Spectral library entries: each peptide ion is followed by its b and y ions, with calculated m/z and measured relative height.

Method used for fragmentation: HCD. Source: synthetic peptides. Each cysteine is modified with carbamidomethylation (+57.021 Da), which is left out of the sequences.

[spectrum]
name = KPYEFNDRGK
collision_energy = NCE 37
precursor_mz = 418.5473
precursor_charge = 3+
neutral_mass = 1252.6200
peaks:
147.1128,60 y1
180.6213,80 y3++
195.1128,20 b3++
204.1343,100 y2
226.1550,140 b2
238.1348,20 y4++
295.1562,30 y5++
360.2354,580 y3
368.6905,80 y6++
389.2183,120 b3
433.2118,60 y7++
475.2623,330 y4
514.7434,100 y8++
518.2609,120 b4
554.2645,70 b9++
563.2698,120 y9++
589.3052,580 y5
665.3293,30 b5
736.3737,950 y6
865.4163,1000 y7
1028.4796,720 y8

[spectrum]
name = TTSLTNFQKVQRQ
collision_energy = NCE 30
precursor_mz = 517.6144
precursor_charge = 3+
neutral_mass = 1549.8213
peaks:
147.0764,300 y1
203.1026,200 b2
290.1347,20 b3
303.1775,50 y2
329.7034,20 y5++
431.2361,120 y3
467.2669,80 y7++
511.2693,250 b9++
524.2883,120 y8++
530.3045,140 y4
574.8122,510 y9++
631.3542,230 y10++
658.3995,100 y5
674.8702,1000 y11++
702.8834,40 b12++
725.3940,160 y12++
786.4581,70 y6
933.5265,40 y7
1047.5695,20 y8
1148.6171,20 y9

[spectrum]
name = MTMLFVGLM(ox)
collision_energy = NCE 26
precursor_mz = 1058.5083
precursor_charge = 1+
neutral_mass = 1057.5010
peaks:
166.0532,230 y1
233.0954,50 b2
279.1373,140 y2
336.1588,290 y3
364.1359,190 b3
435.2272,1000 y4
477.2200,360 b4
582.2956,600 y5
624.2884,600 b5
695.3796,290 y6
723.3568,490 b6
780.3783,330 b7
826.4202,60 y7
893.4623,270 b8
927.4678,10 y8

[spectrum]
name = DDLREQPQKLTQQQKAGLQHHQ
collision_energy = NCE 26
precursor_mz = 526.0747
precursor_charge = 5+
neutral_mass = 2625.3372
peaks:
147.0764,531 y1
211.1008,61 y3++
231.0612,265 b2
275.1300,102 y4++
284.1353,122 y2
379.1774,224 b6++
395.7014,61 y7++
421.1942,245 y3
427.7038,61 b7++
459.7488,204 y8++
506.2708,204 y13+++
523.7781,122 y9++
548.9691,265 y14+++
570.2919,143 b14+++
587.8074,184 y10++
591.6553,102 y15+++
612.3226,122 b10++
624.0062,1000 y16+++
629.2889,163 b5
655.6765,245 b17+++
662.8464,163 b11++
702.3605,143 y12++
726.8757,143 b12++
757.3475,306 b6
781.7437,143 b20+++
854.9343,82 b14++

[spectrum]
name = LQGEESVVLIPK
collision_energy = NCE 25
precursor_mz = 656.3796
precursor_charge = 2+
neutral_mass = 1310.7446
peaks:
147.1128,20 y1
242.1499,710 b2
244.1656,670 y2
299.1714,70 b3
357.2496,130 y3
428.2140,60 b4
470.3337,70 y4
557.2566,30 b5
569.4021,80 y5
599.8375,210 y11++
668.4705,40 y6
743.3570,20 b7
755.5026,120 y7
842.4254,40 b8
884.5452,150 y8
955.5095,90 b9
1013.5878,60 y9
1068.5935,80 b10
1070.6093,1000 y10
1198.6677,20 y11

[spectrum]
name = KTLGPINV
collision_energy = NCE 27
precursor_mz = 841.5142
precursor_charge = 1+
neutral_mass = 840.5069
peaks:
232.1292,260 y2
343.2340,80 b3
400.2554,190 b4
442.2660,830 y4
497.3082,70 b5
499.2875,1000 y5
610.3923,700 b6
612.3715,660 y6
713.4192,410 y7
724.4352,530 b7

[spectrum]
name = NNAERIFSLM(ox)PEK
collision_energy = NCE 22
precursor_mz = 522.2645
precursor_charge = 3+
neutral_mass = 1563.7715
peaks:
147.1128,49 y1
229.0931,235 b2
300.1302,86 b3
317.1674,12 y5++
349.6826,12 b6++
360.6835,25 y6++
373.2082,111 y3
423.2169,12 b7++
434.2177,62 y7++
466.7329,12 b8++
520.2436,111 y4
523.2749,99 b9++
568.8102,74 y9++
585.2739,25 b5
633.3276,494 y5
668.8501,1000 y11++
698.3580,74 b6
720.3597,309 y6
725.8716,259 y12++
867.4280,99 y7

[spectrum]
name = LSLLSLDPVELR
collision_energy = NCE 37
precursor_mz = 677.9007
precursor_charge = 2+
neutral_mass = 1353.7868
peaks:
175.1190,70 y1
201.1234,170 b2
288.2030,140 y2
314.2074,100 b3
417.2456,20 y3
613.3668,1000 y5
728.3937,100 y6
841.4778,70 y7
928.5098,270 y8
1041.5939,110 y9
1154.6780,20 y10
1241.7100,20 y11

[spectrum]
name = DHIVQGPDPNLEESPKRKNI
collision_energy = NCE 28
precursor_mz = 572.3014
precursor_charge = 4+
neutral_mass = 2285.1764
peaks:
132.1019,80 y1
253.0931,150 b2
297.1557,40 b5++
366.1772,210 b3
374.2398,20 y3
378.2480,20 y6++
421.7640,30 y7++
465.2456,190 b4
475.6001,330 y12+++
486.2853,30 y8++
546.2933,100 y14+++
550.8066,70 y9++
565.3004,50 y15+++
593.3042,100 b5
607.3486,150 y10++
650.3256,180 b6
664.3701,170 y11++
712.8964,1000 y12++
755.4886,30 y6
770.4099,230 y13++
818.9363,60 y14++
842.5207,50 y7
847.4470,110 y15++
862.4053,60 b8
971.5632,50 y8
1100.6058,30 y9

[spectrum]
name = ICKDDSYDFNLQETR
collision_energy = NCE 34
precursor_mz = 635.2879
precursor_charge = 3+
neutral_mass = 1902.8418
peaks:
175.1190,270 y1
267.1375,20 y4++
274.1220,200 b2
276.1666,630 y2
323.6796,30 y5++
360.1551,20 b6++
402.2169,30 b3
405.2092,470 y3
499.2002,150 b8++
517.2439,130 b4
533.2678,1000 y4
572.7344,20 b9++
629.7559,30 b10++
632.2708,100 b5
646.3519,690 y5
719.3029,90 b6
760.3948,600 y6
815.8708,20 y13++
865.3723,20 b14++
882.3662,50 b7
907.4632,240 y7
997.3931,230 b8
1022.4902,160 y8
1144.4615,40 b9
1185.5535,20 y9
1258.5045,40 b10
1272.5854,20 y10
1387.6124,20 y11
1502.6394,30 y12

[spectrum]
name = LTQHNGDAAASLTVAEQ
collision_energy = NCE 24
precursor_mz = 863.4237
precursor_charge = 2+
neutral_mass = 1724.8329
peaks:
147.0764,1000 y1
276.1190,417 y2
347.1561,639 y3
446.2245,292 y4
533.7493,111 b11++
547.2722,361 y5
590.2913,69 b12++
594.2994,97 b5
640.8151,500 b13++
690.3493,181 b14++
725.8679,389 b15++
747.3883,125 y7
766.3478,111 b7
790.3892,347 b16++
837.3849,111 b8
908.4221,319 b9
979.4592,486 b10
1066.4912,194 b11
1179.5753,486 b12
1280.6229,389 b13
1379.6914,667 b14
1450.7285,639 b15
1579.7711,236 b16